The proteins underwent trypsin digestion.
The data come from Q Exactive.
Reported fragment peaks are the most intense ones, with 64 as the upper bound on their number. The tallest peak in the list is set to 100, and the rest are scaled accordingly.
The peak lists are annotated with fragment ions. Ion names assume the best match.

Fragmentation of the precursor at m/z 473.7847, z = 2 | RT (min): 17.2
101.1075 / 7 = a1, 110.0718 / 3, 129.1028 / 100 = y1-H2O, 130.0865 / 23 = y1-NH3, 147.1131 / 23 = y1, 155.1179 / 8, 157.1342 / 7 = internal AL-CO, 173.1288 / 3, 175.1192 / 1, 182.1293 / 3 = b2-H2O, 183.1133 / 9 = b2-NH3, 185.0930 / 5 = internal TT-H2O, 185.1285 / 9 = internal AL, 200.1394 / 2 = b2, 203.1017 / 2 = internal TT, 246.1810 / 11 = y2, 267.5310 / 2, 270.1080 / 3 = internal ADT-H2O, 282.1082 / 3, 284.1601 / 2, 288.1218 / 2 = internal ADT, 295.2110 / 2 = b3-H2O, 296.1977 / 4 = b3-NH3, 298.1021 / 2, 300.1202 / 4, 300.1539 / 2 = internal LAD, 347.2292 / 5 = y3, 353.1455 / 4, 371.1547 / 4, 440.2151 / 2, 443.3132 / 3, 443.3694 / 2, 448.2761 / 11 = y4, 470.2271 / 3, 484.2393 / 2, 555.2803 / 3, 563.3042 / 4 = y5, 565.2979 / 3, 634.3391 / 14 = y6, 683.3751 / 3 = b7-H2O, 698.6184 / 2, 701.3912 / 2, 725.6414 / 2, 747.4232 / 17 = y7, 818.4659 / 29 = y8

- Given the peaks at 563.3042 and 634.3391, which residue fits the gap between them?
  The spacing comes out at 71.0349. That corresponds to alanine (A), residue mass 71.0371.

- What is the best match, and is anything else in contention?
  #1 KALADTTVK (confident)

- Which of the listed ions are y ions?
  y1, y2, y3, y4, y5, y6, y7 and y8.